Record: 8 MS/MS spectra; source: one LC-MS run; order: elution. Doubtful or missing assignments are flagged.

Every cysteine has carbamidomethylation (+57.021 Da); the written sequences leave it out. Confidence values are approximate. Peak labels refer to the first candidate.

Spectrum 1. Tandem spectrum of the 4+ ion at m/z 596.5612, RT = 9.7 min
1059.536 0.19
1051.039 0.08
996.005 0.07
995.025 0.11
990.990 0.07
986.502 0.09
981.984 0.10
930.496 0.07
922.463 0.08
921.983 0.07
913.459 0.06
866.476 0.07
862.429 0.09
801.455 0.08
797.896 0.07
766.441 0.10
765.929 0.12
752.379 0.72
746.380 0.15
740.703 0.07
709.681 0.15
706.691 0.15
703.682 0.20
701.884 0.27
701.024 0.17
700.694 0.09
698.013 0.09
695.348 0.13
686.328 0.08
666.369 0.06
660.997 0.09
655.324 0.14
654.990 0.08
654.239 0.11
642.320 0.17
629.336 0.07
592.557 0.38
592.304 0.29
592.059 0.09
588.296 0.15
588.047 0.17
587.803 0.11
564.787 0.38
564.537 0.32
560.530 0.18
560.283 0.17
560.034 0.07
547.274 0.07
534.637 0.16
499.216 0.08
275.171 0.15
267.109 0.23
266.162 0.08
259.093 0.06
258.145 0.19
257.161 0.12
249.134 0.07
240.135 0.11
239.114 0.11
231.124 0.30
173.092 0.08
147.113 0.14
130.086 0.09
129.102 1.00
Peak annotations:
y1 +K 147.11
y2 +Q 275.17
y10++ 666.37
y11++ +A 701.88
y12++ +K 765.93
y13++ +A 801.46
y13+++ 534.64
y15++ +EE 930.50
y16++ +E 995.03
y17++ +E 1059.54
y17+++ 706.69
y18+++ +H 752.38
y18++++ 564.54
b2 +KH 266.16
b13++ 797.90
b17+++ 703.68
b18+++ +Q 746.38
y1-H2O 129.10
y1-NH3 130.09
y2-H2O 257.16
y2-NH3 258.15
y15-NH3++ 921.98
y16-NH3++ 986.50
y17-NH3++ 1051.04
b2-NH3 249.13
b16-NH3++ 981.98
parent-H2O++++ 592.06
parent-NH3++++ 592.30
y18++++ iso1 564.79
parent-NH3++++ iso1 592.56
Match: KHEEEEAKAEREKKEKEQK
Est. probability: 0.99
Cleavages seen: 11 of 18

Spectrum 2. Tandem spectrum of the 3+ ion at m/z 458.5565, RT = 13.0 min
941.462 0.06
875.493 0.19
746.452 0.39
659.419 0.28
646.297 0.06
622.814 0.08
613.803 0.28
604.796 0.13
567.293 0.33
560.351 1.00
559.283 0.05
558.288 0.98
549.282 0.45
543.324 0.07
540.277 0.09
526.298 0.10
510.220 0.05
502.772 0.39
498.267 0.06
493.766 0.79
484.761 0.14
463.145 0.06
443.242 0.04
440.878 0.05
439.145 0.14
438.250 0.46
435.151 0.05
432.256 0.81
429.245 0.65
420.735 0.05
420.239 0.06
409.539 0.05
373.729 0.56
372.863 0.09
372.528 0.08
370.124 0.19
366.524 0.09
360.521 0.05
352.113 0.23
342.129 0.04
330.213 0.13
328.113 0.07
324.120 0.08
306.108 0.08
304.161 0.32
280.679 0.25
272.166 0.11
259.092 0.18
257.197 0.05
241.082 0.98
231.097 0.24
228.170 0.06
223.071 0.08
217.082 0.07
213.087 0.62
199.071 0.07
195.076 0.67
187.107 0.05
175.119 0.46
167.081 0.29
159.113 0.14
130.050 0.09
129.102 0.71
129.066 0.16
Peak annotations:
y1 +R 175.12
y2 +E 304.16
y3 +K 432.26
y4 +K 560.35
y4++ 280.68
y5 +V 659.42
y5++ 330.21
y6 +S 746.45
y6++ 373.73
y7 +E 875.49
y7++ 438.25
y8++ +E 502.77
y9++ +E 567.29
b2 +[Gln->pyro-Glu]-QE 241.08
b3 +E 370.12
y4-NH3 543.32
y4-NH3++ 272.17
y7-H2O++ 429.25
y8-H2O++ 493.77
y9-H2O++ 558.29
y10-H2O++ 622.81
b2-H2O 223.07
b3-H2O 352.11
a2 213.09
a3 342.13
int(SV-CO) 159.11
int(SV) 187.11
int(ES-H2O) 199.07
int(ES) 217.08
int(VK) 228.17
int(EE-CO) 231.10
int(KK) 257.20
int(EE) 259.09
Match: [Gln->pyro-Glu]-QEEEESVKKER
Est. probability: 0.99
Cleavages seen: 9 of 10

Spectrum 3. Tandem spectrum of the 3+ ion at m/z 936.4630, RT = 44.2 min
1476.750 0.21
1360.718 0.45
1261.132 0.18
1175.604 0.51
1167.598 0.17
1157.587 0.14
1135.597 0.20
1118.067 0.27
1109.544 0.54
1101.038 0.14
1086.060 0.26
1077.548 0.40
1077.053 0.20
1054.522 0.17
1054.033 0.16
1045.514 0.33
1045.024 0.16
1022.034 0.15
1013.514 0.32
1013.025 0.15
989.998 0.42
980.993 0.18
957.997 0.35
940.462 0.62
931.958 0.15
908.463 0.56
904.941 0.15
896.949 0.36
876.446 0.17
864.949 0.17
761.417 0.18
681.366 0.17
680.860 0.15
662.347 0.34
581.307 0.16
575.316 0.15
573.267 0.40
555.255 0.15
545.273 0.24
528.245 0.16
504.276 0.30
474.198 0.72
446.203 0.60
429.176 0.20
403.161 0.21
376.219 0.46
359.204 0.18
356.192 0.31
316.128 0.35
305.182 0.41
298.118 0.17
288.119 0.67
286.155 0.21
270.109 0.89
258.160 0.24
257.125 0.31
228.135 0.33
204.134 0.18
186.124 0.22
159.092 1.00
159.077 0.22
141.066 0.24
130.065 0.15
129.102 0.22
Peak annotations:
y2 +GK 204.13
y3 +T 305.18
y4 +A 376.22
y5 +Q 504.28
y6 +A 575.32
y7 +S 662.35
y8 +V 761.42
y9 +D 876.45
y13 1175.60
y15 +GK 1360.72
y15++ 680.86
y19++ 896.95
y20++ +S 940.46
y21++ +V 990.00
y22++ +Q 1054.03
y24++ +VQ 1167.60
b2 +AS 159.08
b3 +E 288.12
b4 +W 474.20
b5 +V 573.27
y1-H2O 129.10
y2-H2O 186.12
y13-H2O 1157.59
y19-CH4SO++ 864.95
y20-CH4SO++ 908.46
y20-NH3++ 931.96
y21-CH4SO++ 958.00
y21-H2O++ 980.99
y22-CH4SO++ 1022.03
y22-H2O++ 1045.02
y22-NH3++ 1045.51
y23-NH3++ 1109.54
y24-CH4SO++ 1135.60
b2-H2O 141.07
b3-H2O 270.11
b5-H2O 555.26
a4 446.20
a5 545.27
int(VQ) 228.14
int(QQ) 257.13
int(WV-CO) 258.16
int(WV) 286.16
int(EW-H2O) 298.12
int(EW) 316.13
int(VQQ) 356.19
int(SEW) 403.16
immonium W 159.09
y15++ iso1 681.37
Match: ASEWVQQVSGLM[Oxidation]DGKGGGKDVSAQATGK
Est. probability: 0.99
Cleavages seen: 18 of 27

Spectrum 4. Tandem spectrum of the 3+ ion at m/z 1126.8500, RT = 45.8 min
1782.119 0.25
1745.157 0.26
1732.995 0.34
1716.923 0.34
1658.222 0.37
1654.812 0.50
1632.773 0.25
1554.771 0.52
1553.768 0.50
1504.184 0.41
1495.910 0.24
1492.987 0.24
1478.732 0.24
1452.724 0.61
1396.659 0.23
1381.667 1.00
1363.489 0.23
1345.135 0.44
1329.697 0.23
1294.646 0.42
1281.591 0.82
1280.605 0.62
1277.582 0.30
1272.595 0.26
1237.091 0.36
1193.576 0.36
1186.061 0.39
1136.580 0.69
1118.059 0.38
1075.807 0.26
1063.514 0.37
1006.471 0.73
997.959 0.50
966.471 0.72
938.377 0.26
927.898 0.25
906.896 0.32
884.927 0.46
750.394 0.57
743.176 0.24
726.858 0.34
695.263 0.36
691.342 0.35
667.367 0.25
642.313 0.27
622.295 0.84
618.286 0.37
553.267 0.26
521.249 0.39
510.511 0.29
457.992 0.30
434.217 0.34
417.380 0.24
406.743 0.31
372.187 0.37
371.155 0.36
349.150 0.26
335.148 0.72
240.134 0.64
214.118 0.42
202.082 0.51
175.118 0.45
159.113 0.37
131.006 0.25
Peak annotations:
y1 +R 175.12
y2 +C 335.15
y3 +V 434.22
y4 +S 521.25
y5 +T 622.30
y6 +K 750.39
y8 +SE 966.47
y10 +GL 1136.58
y12 +GT 1294.65
y13 +S 1381.67
y13++ 691.34
y14 +A 1452.72
y14++ 726.86
y15 +T 1553.77
y16 +T 1654.81
y17++ +N 884.93
y19++ +NE 1006.47
y22++ +FNI 1193.58
y23++ +S 1237.09
y24++ +S 1280.61
y25++ +E 1345.14
b4 372.19
y19-NH3++ 997.96
b3-H2O 240.13
int(NS) 202.08
int(VN) 214.12
int(SFN) 349.15
y15 iso1 1554.77
Match: ASVNSETESSFNINENTTASGTGLSEKTSVCR selected as M+1
Est. probability: 0.80
Lower-ranked matches: ASVN[Deamidated]SETESSFNINENTTASGTGLSEKTSVCR (0.10)

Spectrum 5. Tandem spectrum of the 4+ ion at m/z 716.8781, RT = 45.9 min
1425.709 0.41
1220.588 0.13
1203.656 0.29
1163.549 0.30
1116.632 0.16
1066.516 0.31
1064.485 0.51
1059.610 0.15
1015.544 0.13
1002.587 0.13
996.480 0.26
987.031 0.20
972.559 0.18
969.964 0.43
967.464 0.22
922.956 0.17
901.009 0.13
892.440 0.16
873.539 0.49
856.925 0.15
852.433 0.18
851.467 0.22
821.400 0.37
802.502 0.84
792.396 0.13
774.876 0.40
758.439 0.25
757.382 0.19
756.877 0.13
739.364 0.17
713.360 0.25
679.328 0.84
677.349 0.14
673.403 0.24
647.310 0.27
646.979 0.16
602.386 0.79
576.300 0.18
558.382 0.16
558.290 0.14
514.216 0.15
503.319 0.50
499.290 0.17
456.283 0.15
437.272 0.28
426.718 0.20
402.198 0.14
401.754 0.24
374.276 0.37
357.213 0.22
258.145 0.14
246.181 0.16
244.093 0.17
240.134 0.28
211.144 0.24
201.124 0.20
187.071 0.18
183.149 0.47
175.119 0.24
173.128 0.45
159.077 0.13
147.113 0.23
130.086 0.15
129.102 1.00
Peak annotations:
y1 +K 147.11
y2 +V 246.18
y3 +K 374.28
y4 +E 503.32
y5 +V 602.39
y7 +SL 802.50
y7++ 401.75
y8 +A 873.54
y8++ 437.27
y9 +E 1002.59
y10 +G 1059.61
y11 +G 1116.63
y12 +S 1203.66
y17++ 851.47
y18++ +V 901.01
y20++ +GD 987.03
b6 576.30
b7 +T 677.35
b9 +SG 821.40
b10 +A 892.44
b12 +GD 1064.49
b13 +V 1163.55
b14 +G 1220.59
b16++ +KE 739.36
b17++ +A 774.88
b22++ 996.48
y1-H2O 129.10
y1-NH3 130.09
b6-H2O 558.29
b9-H2O++ 402.20
b21-H2O++ 922.96
b24-H2O++ 1066.52
int(AS) 159.08
int(LS-CO) 173.13
int(GE) 187.07
int(LS) 201.12
int(KE-H2O) 240.13
int(AGD) 244.09
int(KE) 258.15
int(VEK) 357.21
int(VEKV) 456.28
Match: KATSTSTSGAGDVGKEALSGGEASLVEKVK
Est. probability: 0.99
Cleavages seen: 20 of 29

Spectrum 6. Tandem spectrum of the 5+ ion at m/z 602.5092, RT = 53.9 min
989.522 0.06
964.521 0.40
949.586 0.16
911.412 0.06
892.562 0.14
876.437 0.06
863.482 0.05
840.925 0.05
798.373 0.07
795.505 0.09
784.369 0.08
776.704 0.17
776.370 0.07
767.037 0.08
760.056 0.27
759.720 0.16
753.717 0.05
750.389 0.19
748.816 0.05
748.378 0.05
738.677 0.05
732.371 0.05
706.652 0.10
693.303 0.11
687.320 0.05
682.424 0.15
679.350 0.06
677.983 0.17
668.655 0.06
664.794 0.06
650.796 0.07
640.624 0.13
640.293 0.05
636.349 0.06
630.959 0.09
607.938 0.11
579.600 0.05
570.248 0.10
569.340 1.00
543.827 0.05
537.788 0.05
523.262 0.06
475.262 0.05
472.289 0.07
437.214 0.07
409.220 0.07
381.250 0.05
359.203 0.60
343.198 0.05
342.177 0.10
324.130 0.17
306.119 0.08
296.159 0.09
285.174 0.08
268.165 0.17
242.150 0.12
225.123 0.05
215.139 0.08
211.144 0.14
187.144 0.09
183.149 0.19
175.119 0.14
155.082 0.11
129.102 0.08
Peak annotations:
y1 +R 175.12
y3 +PS 359.20
y4 +L 472.29
y5 +P 569.34
y5++ 285.17
y6 +L 682.42
y7 +L 795.51
y8 +P 892.56
y9 +G 949.59
y10++ +H 543.83
y21+++ 759.72
b3 +[Gln->pyro-Glu]-QAI 296.16
b7 732.37
b19+++ 687.32
b21+++ +GP 738.68
b22+++ +L 776.37
y3-NH3 342.18
a2 155.08
a3 268.17
int(PL-CO) 183.15
int(PL) 211.14
int(GEH-H2O) 306.12
int(GEH) 324.13
int(GPLL) 381.25
int(LGEH) 437.21
y21+++ iso1 760.06
b22+++ iso1 776.70
Match: [Gln->pyro-Glu]-QAILGEHPSSFRHDGYGSHGPLLPLPSR
Est. probability: 0.90
Cleavages seen: 11 of 27

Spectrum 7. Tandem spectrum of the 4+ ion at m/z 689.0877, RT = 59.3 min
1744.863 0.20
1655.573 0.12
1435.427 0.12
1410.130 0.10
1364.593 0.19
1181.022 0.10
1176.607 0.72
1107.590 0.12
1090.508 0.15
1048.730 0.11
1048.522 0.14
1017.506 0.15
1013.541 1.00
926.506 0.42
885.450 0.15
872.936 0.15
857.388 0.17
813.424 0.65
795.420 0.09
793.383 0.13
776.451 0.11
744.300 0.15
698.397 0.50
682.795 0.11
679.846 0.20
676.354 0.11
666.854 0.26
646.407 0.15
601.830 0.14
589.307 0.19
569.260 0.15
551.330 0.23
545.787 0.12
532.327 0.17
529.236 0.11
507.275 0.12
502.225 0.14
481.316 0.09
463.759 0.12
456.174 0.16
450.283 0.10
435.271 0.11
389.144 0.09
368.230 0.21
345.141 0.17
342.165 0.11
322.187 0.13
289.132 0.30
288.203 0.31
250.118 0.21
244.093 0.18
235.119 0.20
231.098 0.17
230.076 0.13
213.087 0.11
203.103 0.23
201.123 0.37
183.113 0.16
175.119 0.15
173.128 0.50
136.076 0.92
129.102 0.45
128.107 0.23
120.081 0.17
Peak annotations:
y3 +RFK 450.28
y4 +T 551.33
y5 +F 698.40
y6 +D 813.42
y7 +I 926.51
y7++ 463.76
y8 +S 1013.54
y8++ 507.28
y9 +Y 1176.61
y14 1744.86
y14++ 872.94
b2 +VT 201.12
y1-H2O 129.10
y6-H2O 795.42
b2-H2O 183.11
a2 173.13
int(TE-CO) 203.10
int(TE-H2O) 213.09
int(DN) 230.08
int(TE) 231.10
int(EN) 244.09
int(CK) 289.13
int(TEN) 345.14
int(PEDN) 456.17
int(PEDNI) 569.26
immonium F 120.08
immonium Y 136.08
Match: VTENYLCKPEDNIYSIDFTRFK selected as M+1
Est. probability: 0.90
Cleavages seen: 9 of 21

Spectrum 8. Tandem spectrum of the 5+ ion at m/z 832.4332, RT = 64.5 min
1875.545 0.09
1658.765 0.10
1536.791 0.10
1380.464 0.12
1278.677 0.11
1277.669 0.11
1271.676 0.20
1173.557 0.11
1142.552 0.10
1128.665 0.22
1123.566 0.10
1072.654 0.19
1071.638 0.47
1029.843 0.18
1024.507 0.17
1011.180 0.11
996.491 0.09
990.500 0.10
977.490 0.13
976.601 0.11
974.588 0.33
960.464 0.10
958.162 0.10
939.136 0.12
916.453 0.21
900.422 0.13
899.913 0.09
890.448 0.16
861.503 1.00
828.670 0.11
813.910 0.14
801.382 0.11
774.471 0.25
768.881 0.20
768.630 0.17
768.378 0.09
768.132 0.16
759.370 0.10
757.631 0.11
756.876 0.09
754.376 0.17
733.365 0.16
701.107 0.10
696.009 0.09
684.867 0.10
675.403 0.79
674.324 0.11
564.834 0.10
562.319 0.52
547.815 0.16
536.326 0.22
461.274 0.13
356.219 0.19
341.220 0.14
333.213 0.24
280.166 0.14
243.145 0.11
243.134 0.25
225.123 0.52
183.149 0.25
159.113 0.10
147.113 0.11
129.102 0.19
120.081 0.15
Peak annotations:
y1 +K 147.11
y3 +SV 333.21
y4 +Q 461.27
y5 +T 562.32
y6 +L 675.40
y7 +V 774.47
y8 +S 861.50
y9 +L 974.59
y10 +P 1071.64
y10++ 536.33
y11 +G 1128.67
y11++ 564.83
b2 +[Acetyl]-SL 243.13
b3 +L 356.22
b11 1271.68
b12++ +P 684.87
b14++ +EE 813.91
b23+++ 939.14
b26+++ +NTG 1029.84
y1-H2O 129.10
b2-H2O 225.12
int(NK) 243.15
int(LLN) 341.22
int(PKSEMT) 674.32
immonium F 120.08
Match: [Acetyl]-SLLNKPKSEMTPEELQKREEEEFNTGPLSVLTQSVK
Est. probability: 0.90
Cleavages seen: 16 of 35

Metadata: The sample is from Homo sapiens. Sample details: clinical group: histologically normal; time: fetal; material: ovary; extract: basic reversed-phase peptide fractionation; method: basic reversed-phase fractionation, LTQ Orbitrap Elite; fraction: 14. Protease for the digest: trypsin. Frag. method: HCD.